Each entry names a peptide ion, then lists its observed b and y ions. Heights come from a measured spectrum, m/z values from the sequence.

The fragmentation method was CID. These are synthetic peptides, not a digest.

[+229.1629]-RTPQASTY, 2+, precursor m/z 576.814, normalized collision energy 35
182.081   0.09 (y1)
283.129   0.09 (y2)
356.719   0.10 (b4^2)
370.161   0.03 (y3)
386.271   0.05 (b1)
392.237   0.07 (b5^2)
435.753   0.21 (b6^2)
441.198   0.07 (y4)
486.277   1.00 (b7^2)
487.319   0.30 (b2)
569.257   0.63 (y5)
584.372   0.02 (b3)
666.309   0.11 (y6)
712.430   0.04 (b4)
767.357   0.08 (y7)
783.467   0.07 (b5)
870.500   0.07 (b6)
971.547   0.14 (b7)

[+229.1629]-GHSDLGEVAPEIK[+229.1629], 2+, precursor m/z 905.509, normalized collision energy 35
287.192   0.02 (b1)
376.276   0.35 (y1)
424.251   0.09 (b2)
463.232   0.02 (b7^2)
489.360   0.29 (y2)
511.283   0.06 (b3)
512.767   0.03 (b8^2)
548.285   0.03 (b9^2)
618.402   0.05 (y3)
626.310   0.89 (b4)
661.333   0.01 (b11^2)
715.455   1.00 (y4)
717.875   0.03 (b12^2)
739.394   0.20 (b5)
762.417   0.04 (y12^2)
786.492   0.57 (y5)
796.415   0.11 (b6)
885.561   0.26 (y6)
925.458   0.35 (b7)
1014.603   0.07 (y7)
1024.526   0.45 (b8)
1071.625   0.28 (y8)
1095.563   0.72 (b9)
1184.709   0.62 (y9)
1192.616   0.02 (b10)
1299.736   0.07 (y10)
1321.659   0.24 (b11)
1386.768   0.12 (y11)
1434.743   0.20 (b12)
1523.827   0.03 (y12)

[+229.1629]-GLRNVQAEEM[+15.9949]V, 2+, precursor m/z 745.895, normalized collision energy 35
449.277   0.09 (b6^2)
484.796   0.09 (b7^2)
549.317   0.43 (b8^2)
613.838   1.00 (b9^2)
670.420   0.09 (b4)
687.356   0.35 (b10^2)
769.488   0.04 (b5)
897.547   0.13 (b6)
968.584   0.09 (b7)
1097.626   0.13 (b8)
1226.669   0.13 (b9)

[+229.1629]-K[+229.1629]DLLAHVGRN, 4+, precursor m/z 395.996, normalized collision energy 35
223.130   0.02 (y4^2)
291.659   0.06 (y5^2)
294.218   0.01 (b1^2)
327.178   0.02 (y6^2)
346.183   0.19 (y3)
351.731   0.19 (b2^2)
379.578   0.38 (b6^3)
408.273   0.10 (b3^2)
412.601   0.03 (b7^3)
431.608   0.03 (b8^3)
440.262   0.04 (y8^2)
445.252   0.28 (y4)
464.815   0.17 (b4^2)
500.334   1.00 (b5^2)
568.863   0.22 (b6^2)
582.311   0.02 (y5)

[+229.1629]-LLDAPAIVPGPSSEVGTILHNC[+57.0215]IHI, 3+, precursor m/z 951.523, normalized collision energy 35
343.254   0.01 (b1)
456.338   0.01 (b2)
542.276   0.01 (y4)
571.365   0.12 (b3)
589.311   0.02 (y10^2)
638.845   0.02 (y11^2)
642.402   0.11 (b4)
656.318   0.03 (y5)
739.455   0.01 (b5)
746.882   0.02 (y13^2)
793.377   0.06 (y6)
810.492   0.16 (b6)
838.925   0.09 (y15^2)
867.436   0.02 (y16^2)
906.461   0.15 (y7)
915.962   1.00 (y17^2)
923.576   0.30 (b7)
965.496   0.03 (y18^2)
1019.545   0.03 (y8)
1022.038   0.05 (y19^2)
1022.645   0.67 (b8)
1099.125   0.02 (b20^2)
1106.083   0.03 (y21^2)
1120.593   0.02 (y9)
1141.602   0.07 (y22^2)
1156.147   0.01 (b21^2)
1176.719   0.04 (b10)
1177.615   0.08 (y10)
1199.115   0.01 (y23^2)
1255.657   0.01 (y24^2)
1276.683   0.04 (y11)
1292.704   0.09 (b23^2)
1405.726   0.01 (y12)
1733.864   0.01 (y16)
1830.917   0.08 (y17)